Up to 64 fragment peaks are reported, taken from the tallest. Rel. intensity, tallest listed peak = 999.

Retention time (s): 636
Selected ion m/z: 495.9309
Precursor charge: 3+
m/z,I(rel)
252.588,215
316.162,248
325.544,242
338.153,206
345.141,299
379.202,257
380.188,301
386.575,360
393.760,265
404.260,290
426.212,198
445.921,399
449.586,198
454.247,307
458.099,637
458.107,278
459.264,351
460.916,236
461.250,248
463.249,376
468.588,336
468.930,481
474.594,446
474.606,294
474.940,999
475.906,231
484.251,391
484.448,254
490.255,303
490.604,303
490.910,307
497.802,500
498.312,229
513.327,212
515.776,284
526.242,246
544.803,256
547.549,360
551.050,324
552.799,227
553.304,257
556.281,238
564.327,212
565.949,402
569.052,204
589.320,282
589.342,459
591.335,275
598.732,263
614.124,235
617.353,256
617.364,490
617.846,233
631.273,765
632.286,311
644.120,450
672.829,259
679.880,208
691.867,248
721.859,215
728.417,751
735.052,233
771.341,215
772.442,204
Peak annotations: 380.19 y6 2+; 474.59 parent-CH4SO 3+; 490.26 parent-NH3 3+; 498.31 b4; 526.24 y4-H2O; 553.30 b9 2+; 617.35 b10 2+; 631.27 y5
Top hit: (ac)-SIRVTQKSYKM(ox)S (90%)
Chemical formula: C63H108N18O21S
Calculated mass: 1484.7657 Da
Precursor error: +3.5 ppm
Backbone bonds with an ion: 5 of 11
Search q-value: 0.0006
Protein match: Keratin, type II cytoskeletal 8 (Krt8, P11679)
Residues: 2-13
Measured neutral mass: 1484.771 Da
Residues whose order the peaks leave open: S1-V4, T5-Q6, S8-Y9, M11-S12

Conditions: Organism(s): Mus musculus. Conditions of this sample: material: liver; extract: endogenous peptide extract. Protease digestion: not performed. Instrument of acquisition: timsTOF HT.